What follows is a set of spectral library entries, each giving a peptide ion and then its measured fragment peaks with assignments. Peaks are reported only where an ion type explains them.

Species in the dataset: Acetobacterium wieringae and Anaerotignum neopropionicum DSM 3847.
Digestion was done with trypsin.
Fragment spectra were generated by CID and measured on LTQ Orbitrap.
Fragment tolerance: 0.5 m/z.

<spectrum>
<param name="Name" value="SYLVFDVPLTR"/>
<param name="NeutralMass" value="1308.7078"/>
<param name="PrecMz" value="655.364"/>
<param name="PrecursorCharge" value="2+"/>
<peak_mz>223.16 251.00 364.14 445.22 463.10 486.39 530.28 567.23 585.47 592.27 610.19 646.14 700.53 796.37 824.29 847.48 946.57 1059.62</peak_mz>
<y>82 94 184 71 180 678 64 84 170 95 193 115 397 33 385 999 289 117</y>
<annotation>"a2" "b2" "b3" "b4-H2O" "b4" "y4" "y9^2" "y5-H2O" "y5" "b5-H2O" "b5" "precursor-H2O^2" "y6" "a7" "b7" "y7" "y8" "y9"</annotation>
</spectrum>
Chance of being right: 99%